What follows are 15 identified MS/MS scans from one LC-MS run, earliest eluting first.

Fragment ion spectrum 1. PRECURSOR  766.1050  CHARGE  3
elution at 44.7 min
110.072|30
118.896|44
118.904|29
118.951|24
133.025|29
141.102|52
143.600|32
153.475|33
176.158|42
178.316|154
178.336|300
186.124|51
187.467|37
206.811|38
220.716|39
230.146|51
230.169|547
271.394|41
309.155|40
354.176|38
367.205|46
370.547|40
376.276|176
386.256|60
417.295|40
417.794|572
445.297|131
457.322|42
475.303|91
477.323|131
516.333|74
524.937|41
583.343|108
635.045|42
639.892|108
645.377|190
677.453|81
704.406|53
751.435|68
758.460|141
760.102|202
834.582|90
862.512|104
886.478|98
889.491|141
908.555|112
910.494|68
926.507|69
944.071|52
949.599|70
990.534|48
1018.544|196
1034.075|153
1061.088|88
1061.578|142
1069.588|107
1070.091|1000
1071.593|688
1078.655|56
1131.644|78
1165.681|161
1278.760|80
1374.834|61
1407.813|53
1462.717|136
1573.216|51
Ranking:
1. SK[TMT6plex]AELMEISEDK[TMT6plex]TK[TMT6plex] (very high)
Calculated monoisotopic mass: 2295.2964 Da
Fragment assignments: y3²⁺ at 417.79 | cleaved tag at 230.17 | prec-H2O³⁺ at 760.10 | b7 at 1018.54 | b4 at 645.38 | y1 at 376.28 | y6 at 1165.68 | b5 at 758.46 | b6 at 889.49 | b11 at 1462.72 | b2 at 445.30 | y2 at 477.32 | y6²⁺ at 583.34 | y7²⁺ at 639.89 | y4²⁺ at 475.30 | y3 at 834.58 | y7 at 1278.76 | b3 at 516.33 | y4 at 949.60 | y12²⁺ at 926.51 | b12²⁺ at 910.49 | y5 at 1078.66 | y8 at 1407.81 | y8²⁺ at 704.41 | a2 at 417.30

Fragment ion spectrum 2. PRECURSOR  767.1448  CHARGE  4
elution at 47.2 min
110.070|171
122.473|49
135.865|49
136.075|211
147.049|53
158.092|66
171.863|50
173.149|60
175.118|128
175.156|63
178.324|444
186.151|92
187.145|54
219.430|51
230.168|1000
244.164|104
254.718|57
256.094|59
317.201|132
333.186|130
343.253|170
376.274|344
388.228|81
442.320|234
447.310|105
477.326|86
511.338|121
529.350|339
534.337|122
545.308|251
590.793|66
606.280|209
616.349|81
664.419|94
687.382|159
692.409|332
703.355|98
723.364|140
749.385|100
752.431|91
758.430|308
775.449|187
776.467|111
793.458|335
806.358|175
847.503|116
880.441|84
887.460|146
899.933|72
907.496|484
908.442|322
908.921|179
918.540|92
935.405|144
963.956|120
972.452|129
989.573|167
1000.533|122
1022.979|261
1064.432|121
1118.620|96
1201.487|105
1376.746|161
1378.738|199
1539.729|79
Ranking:
1. [TMT6plex]-LVSYTNLTQGAK[TMT6plex]EHEEAESGEGTR picked at isotope +1 (very high)
Calculated monoisotopic mass: 3063.5515 Da
Fragment assignments: cleaved tag at 230.17 | b6 at 907.50 | b3 at 529.35 | b5 at 793.46 | b4 at 692.41 | y15²⁺ at 908.44 | y17²⁺ at 1022.98 | b2 at 442.32 | immonium Y at 136.08 | y6 at 606.28 | b5-H2O at 775.45 | y8 at 806.36 | immonium H at 110.07 | b1 at 343.25 | y9 at 935.41 | y3 at 333.19 | y16²⁺ at 972.45 | y1 at 175.12 | y10 at 1064.43 | b3-H2O at 511.34 | y16-NH3²⁺ at 963.96 | y11 at 1201.49 | a4 at 664.42 | y15-NH3²⁺ at 899.93 | y1-NH3 at 158.09

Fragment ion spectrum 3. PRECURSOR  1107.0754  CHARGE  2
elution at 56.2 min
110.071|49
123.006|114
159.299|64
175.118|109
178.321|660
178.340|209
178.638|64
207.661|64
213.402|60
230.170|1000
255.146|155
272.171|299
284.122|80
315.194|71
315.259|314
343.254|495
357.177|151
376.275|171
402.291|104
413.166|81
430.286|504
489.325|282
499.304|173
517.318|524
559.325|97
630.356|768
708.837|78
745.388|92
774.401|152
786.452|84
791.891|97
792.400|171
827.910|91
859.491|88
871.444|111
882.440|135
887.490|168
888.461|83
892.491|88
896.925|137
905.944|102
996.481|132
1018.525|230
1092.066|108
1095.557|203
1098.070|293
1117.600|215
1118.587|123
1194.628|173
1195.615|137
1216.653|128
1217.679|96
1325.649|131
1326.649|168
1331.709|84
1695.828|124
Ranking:
1. [TMT6plex]-LSSPC[Carbamidomethyl]IMVVNHDASSIPR picked at isotope +1 (very high)
Calculated monoisotopic mass: 2211.1343 Da
Fragment assignments: cleaved tag at 230.17 | y6 at 630.36 | b3 at 517.32 | b2 at 430.29 | b1 at 343.25 | a1 at 315.26 | y2 at 272.17 | prec-NH3²⁺ at 1098.07 | a3 at 489.33 | b7 at 1018.53 | b8 at 1117.60 | y10 at 1095.56 | b3-H2O at 499.30 | y11 at 1194.63 | b12²⁺ 13C at 792.40 | y12 13C at 1326.65 | b6 at 887.49 | y2-NH3 at 255.15 | b5 at 774.40 | y8 at 882.44 | y9 at 996.48 | y12 at 1325.65 | b9 at 1216.65 | y15 at 1695.83 | y1 at 175.12 | a2 at 402.29 | b15-NH3²⁺ at 905.94 | b12²⁺ at 791.89 | y5 at 559.33 | y7 at 745.39 | a6 at 859.49 | immonium H at 110.07

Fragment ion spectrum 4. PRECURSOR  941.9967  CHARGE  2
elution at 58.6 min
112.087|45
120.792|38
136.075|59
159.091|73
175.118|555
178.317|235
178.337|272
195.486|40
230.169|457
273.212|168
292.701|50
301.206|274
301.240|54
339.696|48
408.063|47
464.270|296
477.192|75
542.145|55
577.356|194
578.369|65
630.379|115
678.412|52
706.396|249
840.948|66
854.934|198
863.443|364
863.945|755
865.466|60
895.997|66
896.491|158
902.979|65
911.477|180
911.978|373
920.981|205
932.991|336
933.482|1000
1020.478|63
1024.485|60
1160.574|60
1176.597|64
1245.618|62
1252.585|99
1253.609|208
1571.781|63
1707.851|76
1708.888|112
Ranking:
1. [TMT6plex]-AYLEGTC[Carbamidomethyl]VEWLRR picked at isotope +1 (very high)
Calculated monoisotopic mass: 1880.9770 Da
Fragment assignments: y1 at 175.12 | cleaved tag at 230.17 | prec-NH3²⁺ at 932.99 | b2 at 464.27 | b1 at 301.21 | b4 at 706.40 | b3 at 577.36 | a1 at 273.21 | y4 at 630.38 | b9 at 1252.59 | b12 at 1707.85 | immonium W at 159.09 | y9 at 1176.60 | b7 at 1024.49 | immonium Y at 136.08 | immonium R-NH3 at 112.09

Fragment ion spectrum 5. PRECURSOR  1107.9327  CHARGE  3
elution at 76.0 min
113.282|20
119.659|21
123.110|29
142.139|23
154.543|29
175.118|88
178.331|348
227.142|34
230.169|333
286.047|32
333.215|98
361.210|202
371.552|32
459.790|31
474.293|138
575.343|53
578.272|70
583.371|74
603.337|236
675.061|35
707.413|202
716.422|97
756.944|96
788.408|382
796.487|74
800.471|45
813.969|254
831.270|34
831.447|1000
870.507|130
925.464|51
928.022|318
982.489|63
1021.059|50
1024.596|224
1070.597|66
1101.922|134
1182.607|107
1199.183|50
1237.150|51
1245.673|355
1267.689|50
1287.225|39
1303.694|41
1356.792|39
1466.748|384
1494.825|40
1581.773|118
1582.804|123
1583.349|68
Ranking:
1. [TMT6plex]-MLEIDPQK[TMT6plex]VNIN[Deamidated]GGAVSLGHPIGMSGAR picked at isotope +1 (high)
Calculated monoisotopic mass: 3319.7786 Da
Fragment assignments: b5 at 831.45 | y16 at 1466.75 | y8 at 788.41 | y23²⁺ at 1245.67 | cleaved tag at 230.17 | b12²⁺ at 928.02 | b10²⁺ at 813.97 | b3 at 603.34 | b1 at 361.21 | b8²⁺ at 707.41 | b2 at 474.29 | prec-NH3³⁺ at 1101.92 | b11²⁺ at 870.51 | y17 at 1581.77 | y12 at 1182.61 | a1 at 333.22 | b4 at 716.42 | b9²⁺ at 756.94 | y1 at 175.12 | int(PQK[TMT6plex]VN) at 796.49 | y6 at 578.27 | y10 at 982.49 | a3 at 575.34 | y9 at 925.46 | y23-NH3²⁺ at 1237.15

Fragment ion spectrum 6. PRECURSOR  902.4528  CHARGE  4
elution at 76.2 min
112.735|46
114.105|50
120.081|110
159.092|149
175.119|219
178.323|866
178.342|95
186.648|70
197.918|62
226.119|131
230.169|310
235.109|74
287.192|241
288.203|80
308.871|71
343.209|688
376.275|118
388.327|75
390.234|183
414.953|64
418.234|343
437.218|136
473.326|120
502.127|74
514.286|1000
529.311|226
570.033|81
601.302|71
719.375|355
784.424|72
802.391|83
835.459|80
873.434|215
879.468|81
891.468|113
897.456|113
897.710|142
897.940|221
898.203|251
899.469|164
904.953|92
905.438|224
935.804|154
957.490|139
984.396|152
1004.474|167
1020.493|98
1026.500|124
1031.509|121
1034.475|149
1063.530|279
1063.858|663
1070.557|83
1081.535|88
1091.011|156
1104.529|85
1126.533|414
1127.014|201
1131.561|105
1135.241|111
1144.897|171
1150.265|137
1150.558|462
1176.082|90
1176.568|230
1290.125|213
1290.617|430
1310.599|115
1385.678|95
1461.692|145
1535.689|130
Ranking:
1. [TMT6plex]-GMPTGEAMVAFESRDEATAAVIDLNDRPIGSR picked at isotope +1 (high)
Calculated monoisotopic mass: 3604.7817 Da
Fragment assignments: y9²⁺ at 514.29 | y6²⁺ at 343.21 | y30³⁺ 13C at 1063.86 | b23²⁺ 13C at 1290.62 | b20²⁺ at 1126.53 | y20³⁺ at 719.38 | b2 at 418.23 | cleaved tag at 230.17 | y30³⁺ at 1063.53 | b1 at 287.19 | y5 at 529.31 | prec-NH3⁴⁺ at 897.94 | y1 at 175.12 | b7 at 873.43 | b23²⁺ at 1290.13 | a2 at 390.23 | b8 at 1004.47 | y17²⁺ at 899.47 | b19²⁺ at 1091.01 | prec-H2O⁴⁺ at 897.71 | b27³⁺ at 1026.50 | y8-NH3 at 897.46 | immonium F at 120.08 | b21²⁺ at 1176.08 | b6 at 802.39

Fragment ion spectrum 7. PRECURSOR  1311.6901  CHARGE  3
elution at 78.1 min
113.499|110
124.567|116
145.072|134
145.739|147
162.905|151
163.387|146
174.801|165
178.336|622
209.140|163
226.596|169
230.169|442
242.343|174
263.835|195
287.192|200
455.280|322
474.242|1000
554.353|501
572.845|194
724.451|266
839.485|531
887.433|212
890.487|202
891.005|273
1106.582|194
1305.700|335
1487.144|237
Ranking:
1. [TMT6plex]-GPAVGIDLGTTYSC[Carbamidomethyl]VGVFQHGK[TMT6plex]VEIIANDQGNR picked at isotope +2 (high)
Calculated monoisotopic mass: 3930.0464 Da
Fragment assignments: y4 at 474.24 | b7 at 839.49 | b4 at 554.35 | cleaved tag at 230.17 | b3 at 455.28 | b6 at 724.45 | y8 at 887.43 | y14²⁺ at 890.49 | b1 at 287.19

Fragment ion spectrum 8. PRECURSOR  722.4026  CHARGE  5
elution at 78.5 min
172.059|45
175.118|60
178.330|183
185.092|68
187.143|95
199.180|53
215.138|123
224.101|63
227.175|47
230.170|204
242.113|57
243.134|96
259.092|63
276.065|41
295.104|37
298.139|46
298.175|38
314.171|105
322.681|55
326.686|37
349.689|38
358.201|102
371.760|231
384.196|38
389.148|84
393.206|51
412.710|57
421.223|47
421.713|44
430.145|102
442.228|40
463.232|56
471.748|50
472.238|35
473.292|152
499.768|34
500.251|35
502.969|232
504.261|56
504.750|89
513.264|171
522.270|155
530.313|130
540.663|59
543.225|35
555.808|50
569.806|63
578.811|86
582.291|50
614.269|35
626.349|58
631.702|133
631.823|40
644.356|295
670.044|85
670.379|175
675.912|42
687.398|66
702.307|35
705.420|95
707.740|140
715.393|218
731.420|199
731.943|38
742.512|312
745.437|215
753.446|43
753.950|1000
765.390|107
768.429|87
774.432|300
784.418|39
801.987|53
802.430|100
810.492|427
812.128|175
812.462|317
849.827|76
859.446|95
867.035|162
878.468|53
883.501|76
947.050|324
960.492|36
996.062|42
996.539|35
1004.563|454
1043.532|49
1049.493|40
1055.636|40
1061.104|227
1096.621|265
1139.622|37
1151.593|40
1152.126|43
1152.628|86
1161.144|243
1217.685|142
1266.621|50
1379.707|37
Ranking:
1. K[TMT6plex]DGNASGTTLLEALDC[Carbamidomethyl]ILPPTRPTDK[TMT6plex]PLR (very high)
Calculated monoisotopic mass: 3606.9809 Da
Fragment assignments: y11²⁺ at 753.95 | y15²⁺ at 1004.56 | y12²⁺ at 810.49 | y14²⁺ at 947.05 | y19³⁺ 13C at 812.46 | y4 at 742.51 | y18³⁺ at 774.43 | b4 at 644.36 | y17²⁺ at 1096.62 | y18²⁺ at 1161.14 | y11³⁺ at 502.97 | y4²⁺ at 371.76 | y16²⁺ at 1061.10 | b5 at 715.39 | y11-NH3²⁺ at 745.44 | cleaved tag at 230.17 | y17³⁺ at 731.42 | y19³⁺ at 812.13 | y15³⁺ 13C at 670.38 | y13²⁺ at 867.04 | b9-H2O²⁺ at 522.27 | b2 at 473.29 | y19²⁺ at 1217.69 | y16³⁺ at 707.74 | y14³⁺ at 631.70 | b3 at 530.31 | int(TL) at 215.14 | b4-NH3²⁺ at 314.17 | b5²⁺ at 358.20 | b6 at 802.43 | int(LE) at 243.13 | b7 at 859.45 | int(TL-CO) at 187.14 | y10²⁺ at 705.42 | y18-NH3²⁺ at 1152.63 | b10-H2O²⁺ at 578.81 | y15³⁺ at 670.04 | int(LDC[Carbamidomethyl]) at 389.15 | y20³⁺ at 849.83 | y21³⁺ at 883.50 | a5 at 687.40 | y1 at 175.12 | y12³⁺ at 540.66 | b4-H2O at 626.35 | b4²⁺ at 322.68 | y12-NH3²⁺ at 801.99 | int(LL-CO) at 199.18 | b6-NH3²⁺ at 393.21 | b8-H2O²⁺ at 471.75 | b9-H2O at 1043.53 | b7-H2O²⁺ at 421.22 | int(LL) at 227.18 | b7-NH3²⁺ at 421.71 | int(DC[Carbamidomethyl]) at 276.07 | y7 at 1055.64 | b6-H2O at 784.42 | b5-NH3²⁺ at 349.69 | b8 at 960.49 | b8-NH3²⁺ at 472.24

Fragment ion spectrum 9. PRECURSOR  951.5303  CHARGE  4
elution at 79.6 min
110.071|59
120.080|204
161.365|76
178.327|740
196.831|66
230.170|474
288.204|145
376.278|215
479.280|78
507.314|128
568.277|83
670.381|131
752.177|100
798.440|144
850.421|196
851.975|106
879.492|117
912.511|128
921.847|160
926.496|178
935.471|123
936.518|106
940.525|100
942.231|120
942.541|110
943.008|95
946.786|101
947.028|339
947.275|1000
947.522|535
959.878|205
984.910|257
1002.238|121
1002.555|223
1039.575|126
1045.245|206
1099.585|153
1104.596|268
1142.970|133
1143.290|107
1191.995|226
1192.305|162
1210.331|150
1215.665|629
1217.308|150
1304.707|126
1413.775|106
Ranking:
1. [TMT6plex]-FQESEERPK[TMT6plex]LFEELGK[TMT6plex]QIQQYMK[TMT6plex] picked at isotope +1 (high)
Calculated monoisotopic mass: 3801.0947 Da
Fragment assignments: prec-NH3⁴⁺ 13C at 947.28 | prec-NH3⁴⁺ 13C2 at 947.52 | cleaved tag at 230.17 | prec-NH3⁴⁺ at 947.03 | y18³⁺ at 984.91 | y1 at 376.28 | immonium F at 120.08 | b5 at 850.42 | y5 at 926.50 | b17³⁺ at 921.85 | y4 at 798.44 | b22³⁺ at 1142.97 | y3 at 670.38 | y11²⁺ at 912.51 | y2 at 507.31 | y6 at 1039.58 | b19³⁺ at 1002.24 | b10²⁺ at 851.98 | prec-H2O⁴⁺ at 946.79 | b7²⁺ at 568.28

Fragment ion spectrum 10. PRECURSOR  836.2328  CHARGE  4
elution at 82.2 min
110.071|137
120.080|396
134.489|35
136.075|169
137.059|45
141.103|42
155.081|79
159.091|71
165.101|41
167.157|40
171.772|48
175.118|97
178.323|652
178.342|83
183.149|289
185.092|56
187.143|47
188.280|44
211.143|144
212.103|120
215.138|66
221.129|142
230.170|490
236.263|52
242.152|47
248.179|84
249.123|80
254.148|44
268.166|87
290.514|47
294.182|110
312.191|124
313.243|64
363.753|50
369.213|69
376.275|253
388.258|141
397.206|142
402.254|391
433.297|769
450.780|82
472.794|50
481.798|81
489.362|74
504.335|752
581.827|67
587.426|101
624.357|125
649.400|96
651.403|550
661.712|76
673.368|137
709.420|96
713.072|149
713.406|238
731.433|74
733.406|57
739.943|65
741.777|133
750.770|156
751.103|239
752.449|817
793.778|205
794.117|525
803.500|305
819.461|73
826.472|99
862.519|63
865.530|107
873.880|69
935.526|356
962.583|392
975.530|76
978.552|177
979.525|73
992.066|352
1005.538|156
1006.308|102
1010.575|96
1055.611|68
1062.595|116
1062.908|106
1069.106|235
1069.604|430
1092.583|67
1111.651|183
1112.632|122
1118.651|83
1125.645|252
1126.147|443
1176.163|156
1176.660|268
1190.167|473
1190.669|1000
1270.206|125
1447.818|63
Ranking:
1. [TMT6plex]-K[TMT6plex]SEPPPLDRVYEIPGLEPITFAGK[TMT6plex] picked at isotope +1 (very high)
Calculated monoisotopic mass: 3339.9051 Da
Fragment assignments: b17²⁺ 13C at 1190.67 | y5 at 752.45 | y2 at 433.30 | y3 at 504.34 | y4 at 651.40 | b17³⁺ 13C at 794.12 | cleaved tag at 230.17 | b17²⁺ at 1190.17 | b16²⁺ 13C at 1126.15 | b15²⁺ 13C at 1069.60 | immonium F at 120.08 | y7 at 962.58 | b3²⁺ at 402.25 | b12²⁺ at 935.53 | b13²⁺ at 992.07 | b3 at 803.50 | int(PL-CO) at 183.15 | y1 at 376.28 | b16²⁺ at 1125.65 | b16³⁺ 13C at 751.10 | b15³⁺ 13C at 713.41 | b15²⁺ at 1069.11 | b17³⁺ at 793.78 | immonium Y at 136.08 | b16³⁺ at 750.77 | b15³⁺ at 713.07 | int(PL) at 211.14 | int(EIPG) at 397.21 | int(TF-CO) at 221.13 | int(PIT) at 312.19 | int(PIT-H2O) at 294.18 | y6 at 865.53 | b1 at 587.43 | int(IPG) at 268.17 | b4²⁺ at 450.78 | y7²⁺ at 481.80 | int(TF) at 249.12 | int(PG) at 155.08 | b13³⁺ at 661.71 | b9-NH3²⁺ at 731.43 | int(IT) at 215.14 | b9²⁺ at 739.94 | y7-H2O²⁺ at 472.79 | int(IT-CO) at 187.14

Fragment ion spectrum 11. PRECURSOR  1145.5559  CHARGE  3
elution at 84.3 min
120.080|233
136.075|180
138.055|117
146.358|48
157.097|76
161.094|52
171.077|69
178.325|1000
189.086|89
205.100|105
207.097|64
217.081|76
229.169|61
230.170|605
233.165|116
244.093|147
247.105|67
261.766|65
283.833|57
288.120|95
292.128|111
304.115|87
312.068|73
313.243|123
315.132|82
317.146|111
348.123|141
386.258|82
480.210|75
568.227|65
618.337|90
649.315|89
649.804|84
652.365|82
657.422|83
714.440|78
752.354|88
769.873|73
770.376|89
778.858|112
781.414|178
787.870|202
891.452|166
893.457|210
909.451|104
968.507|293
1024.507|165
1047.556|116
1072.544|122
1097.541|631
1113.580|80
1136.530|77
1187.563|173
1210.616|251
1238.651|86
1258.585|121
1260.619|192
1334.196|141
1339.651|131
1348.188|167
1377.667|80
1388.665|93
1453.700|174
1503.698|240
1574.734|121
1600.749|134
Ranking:
1. STQYMK[TMT6plex]EYQDAFLFNELK[TMT6plex]GETMDTS (very high)
Calculated monoisotopic mass: 3433.6464 Da
Fragment assignments: b7 at 1097.54 | cleaved tag at 230.17 | b6 at 968.51 | y9 at 1210.62 | b10 at 1503.70 | immonium F at 120.08 | b11²⁺ at 787.87 | b8 at 1260.62 | immonium Y at 136.08 | int(YMK[TMT6plex]E) at 781.41 | y11 at 1453.70 | b18²⁺ at 1348.19 | int(QD) at 244.09 | int(TMD) at 348.12 | y12 at 1600.75 | y10 at 1339.65 | b11 at 1574.73 | b11-H2O²⁺ at 778.86 | int(QY) at 292.13 | b3 at 317.15 | int(GET) at 288.12 | b9 at 1388.67 | b2 at 189.09 | b10²⁺ at 752.35 | y3-H2O at 304.12 | int(YMK[TMT6plex]) at 652.37 | int(DT) at 217.08 | b4 at 480.21 | b2-H2O at 171.08 | y2 at 207.10 | a2 at 161.09

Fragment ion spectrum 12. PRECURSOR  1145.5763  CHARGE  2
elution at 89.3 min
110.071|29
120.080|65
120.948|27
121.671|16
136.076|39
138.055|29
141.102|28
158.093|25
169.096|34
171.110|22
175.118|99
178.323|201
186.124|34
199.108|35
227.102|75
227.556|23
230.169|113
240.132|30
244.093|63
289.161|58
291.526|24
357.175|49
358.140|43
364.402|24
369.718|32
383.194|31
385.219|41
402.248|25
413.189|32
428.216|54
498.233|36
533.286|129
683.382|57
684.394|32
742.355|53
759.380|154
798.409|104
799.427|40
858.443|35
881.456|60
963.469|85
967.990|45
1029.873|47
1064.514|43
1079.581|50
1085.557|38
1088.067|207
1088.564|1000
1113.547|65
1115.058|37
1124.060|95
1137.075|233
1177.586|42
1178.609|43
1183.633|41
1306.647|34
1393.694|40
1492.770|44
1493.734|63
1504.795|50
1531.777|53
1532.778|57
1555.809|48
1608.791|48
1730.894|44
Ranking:
1. DAGLAVRDVSELTGFPEMLGGR (very high)
Calculated monoisotopic mass: 2289.1423 Da
Fragment assignments: prec-NH3²⁺ at 1137.08 | y21²⁺ at 1088.07 | y7 at 759.38 | y5 at 533.29 | b8 at 798.41 | y1 at 175.12 | y9 at 963.47 | immonium F at 120.08 | b11 at 1113.55 | b3 at 244.09 | y3 at 289.16 | b15 13C at 1532.78 | b7 at 683.38 | b5 at 428.22 | b15 at 1531.78 | y7-NH3 at 742.36 | b4 at 357.18 | y14 at 1492.77 | int(PEM) at 358.14 | y10 at 1064.51 | y11 at 1177.59 | y4-NH3 at 385.22 | y13 at 1393.69 | a11 at 1085.56 | y12 at 1306.65 | y1-NH3 at 158.09 | y4 at 402.25

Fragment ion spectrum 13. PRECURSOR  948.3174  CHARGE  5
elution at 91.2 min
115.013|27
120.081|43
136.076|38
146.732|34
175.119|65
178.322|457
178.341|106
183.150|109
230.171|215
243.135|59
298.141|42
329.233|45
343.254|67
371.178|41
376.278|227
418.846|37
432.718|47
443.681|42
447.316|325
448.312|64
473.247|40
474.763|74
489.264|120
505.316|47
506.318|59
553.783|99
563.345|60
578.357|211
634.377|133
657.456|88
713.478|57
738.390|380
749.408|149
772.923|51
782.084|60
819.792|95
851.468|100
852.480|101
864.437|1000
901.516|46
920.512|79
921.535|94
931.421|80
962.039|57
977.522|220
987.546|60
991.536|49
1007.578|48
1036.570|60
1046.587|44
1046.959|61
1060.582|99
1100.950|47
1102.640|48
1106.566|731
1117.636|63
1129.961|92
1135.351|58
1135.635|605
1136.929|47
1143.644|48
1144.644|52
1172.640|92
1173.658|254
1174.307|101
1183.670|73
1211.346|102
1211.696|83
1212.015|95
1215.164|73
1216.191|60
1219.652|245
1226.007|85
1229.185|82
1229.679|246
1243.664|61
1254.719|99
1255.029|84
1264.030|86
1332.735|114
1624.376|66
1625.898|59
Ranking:
1. [TMT6plex]-IYGADDIELLPEAQHK[TMT6plex]AEVYTK[TMT6plex]QGFGNLPIC[Carbamidomethyl]MAK[TMT6plex] picked at isotope +1 (high)
Calculated monoisotopic mass: 4735.5529 Da
Fragment assignments: b6 at 864.44 | b8 at 1106.57 | y24³⁺ at 1135.64 | y4 at 738.39 | y2 at 447.32 | b9 at 1219.65 | y1 at 376.28 | b7 at 977.52 | cleaved tag at 230.17 | y3 at 578.36 | b5 at 749.41 | b4 at 634.38 | b10 at 1332.74 | y5 at 851.47 | b27³⁺ at 1226.01 | y6²⁺ at 474.76 | b1 at 343.25 | b3 at 563.35 | int(IE) at 243.14 | b2 at 506.32 | b23³⁺ at 1100.95 | immonium F at 120.08 | int(PEA) at 298.14 | int(PIC[Carbamidomethyl]) at 371.18 | immonium Y at 136.08

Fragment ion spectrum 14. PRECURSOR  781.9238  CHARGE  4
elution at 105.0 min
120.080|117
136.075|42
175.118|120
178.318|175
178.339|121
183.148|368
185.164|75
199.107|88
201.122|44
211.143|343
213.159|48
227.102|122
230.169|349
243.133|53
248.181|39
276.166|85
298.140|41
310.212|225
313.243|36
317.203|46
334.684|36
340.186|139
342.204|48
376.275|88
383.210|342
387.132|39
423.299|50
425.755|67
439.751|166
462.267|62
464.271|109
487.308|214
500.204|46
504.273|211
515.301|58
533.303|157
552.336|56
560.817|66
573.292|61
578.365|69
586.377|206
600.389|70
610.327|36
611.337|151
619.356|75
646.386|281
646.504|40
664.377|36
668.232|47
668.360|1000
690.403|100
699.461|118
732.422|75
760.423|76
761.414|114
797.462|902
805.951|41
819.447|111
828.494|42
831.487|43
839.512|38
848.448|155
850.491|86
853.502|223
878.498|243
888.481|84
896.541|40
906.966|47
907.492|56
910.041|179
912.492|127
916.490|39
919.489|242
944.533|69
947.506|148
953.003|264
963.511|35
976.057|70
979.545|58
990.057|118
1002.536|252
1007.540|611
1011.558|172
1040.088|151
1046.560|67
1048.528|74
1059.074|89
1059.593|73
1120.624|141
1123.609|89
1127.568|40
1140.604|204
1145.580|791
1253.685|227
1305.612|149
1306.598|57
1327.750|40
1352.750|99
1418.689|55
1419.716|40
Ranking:
1. [TMT6plex]-SFFGPLELVEK[TMT6plex]LC[Carbamidomethyl]PEASDIATSVR picked at isotope +1 (very high)
Calculated monoisotopic mass: 3122.6728 Da
Fragment assignments: b4 at 668.36 | y11 at 1145.58 | b7 at 1007.54 | int(PL-CO) at 183.15 | cleaved tag at 230.17 | int(PL) at 211.14 | y6 at 646.39 | y15²⁺ at 953.00 | y16²⁺ at 1002.54 | b6 at 878.50 | y9 at 919.49 | b11²⁺ at 853.50 | int(EK[TMT6plex]) at 487.31 | int(VEK[TMT6plex]) at 586.38 | b12²⁺ at 910.04 | y5 at 533.30 | y8 at 848.45 | b3 at 611.34 | y12 at 1305.61 | b8 at 1120.62 | int(PLE) at 340.19 | int(PE) at 227.10 | y1 at 175.12 | int(LVEK[TMT6plex]) at 699.46 | b13²⁺ at 990.06 | immonium F at 120.08 | y7 at 761.41 | y20³⁺ at 819.45 | b2 at 464.27 | y18²⁺ at 1123.61 | y17²⁺ at 1059.07 | int(PE-CO) at 199.11 | y14²⁺ at 888.48 | int(EK[TMT6plex]LC[Carbamidomethyl]) at 760.42 | int(LV-CO) at 185.16 | y10 at 1048.53 | int(EK[TMT6plex]L) at 600.39 | y4 at 462.27 | y11²⁺ at 573.29 | a7 at 979.55 | int(PLELV) at 552.34 | y13 at 1418.69 | int(LE) at 243.13 | int(LV) at 213.16 | int(ELV) at 342.20 | b1 at 317.20 | int(PEA) at 298.14 | y11-H2O at 1127.57 | int(C[Carbamidomethyl]PE) at 387.13

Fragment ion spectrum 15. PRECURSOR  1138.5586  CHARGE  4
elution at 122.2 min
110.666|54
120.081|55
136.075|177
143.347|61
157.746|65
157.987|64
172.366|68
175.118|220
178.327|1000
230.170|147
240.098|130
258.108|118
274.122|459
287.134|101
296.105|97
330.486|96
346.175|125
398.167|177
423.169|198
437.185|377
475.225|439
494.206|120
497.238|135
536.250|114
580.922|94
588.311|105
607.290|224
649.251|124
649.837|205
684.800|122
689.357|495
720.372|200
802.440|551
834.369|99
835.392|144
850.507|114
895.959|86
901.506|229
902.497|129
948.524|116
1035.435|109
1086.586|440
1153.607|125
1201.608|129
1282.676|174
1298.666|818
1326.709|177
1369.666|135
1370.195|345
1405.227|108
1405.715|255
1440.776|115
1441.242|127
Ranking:
1. LC[Carbamidomethyl]YVALDFEQEMATAASSSSLEK[TMT6plex]SYELPDGQVITIGNER (high)
Calculated monoisotopic mass: 4550.2036 Da
Fragment assignments: y12 at 1298.67 | y7 at 802.44 | y6 at 689.36 | b2 at 274.12 | y10 at 1086.59 | y4 at 475.23 | b3 at 437.19 | y8 at 901.51 | b5 at 607.29 | y1 at 175.12 | y12²⁺ at 649.84 | b6 at 720.37 | int(C[Carbamidomethyl]YV) at 423.17 | immonium Y at 136.08 | int(PDGQ) at 398.17 | y21²⁺ at 1282.68 | cleaved tag at 230.17 | b7 at 835.39 | int(PDGQV) at 497.24 | int(EQ-H2O) at 240.10 | y11 at 1201.61 | int(C[Carbamidomethyl]YVA) at 494.21 | int(EQ) at 258.11 | b4 at 536.25 | y24²⁺ at 1405.23 | y5 at 588.31 | y2-NH3 at 287.13 | y16²⁺ at 895.96 | immonium F at 120.08

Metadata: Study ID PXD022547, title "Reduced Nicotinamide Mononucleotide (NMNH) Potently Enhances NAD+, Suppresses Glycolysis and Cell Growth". The sample was prepared from Homo sapiens. The sample: material: cultured cells. The protein sample was treated with trypsin for digestion. How were the spectra acquired? On Orbitrap Fusion Lumos, using HCD.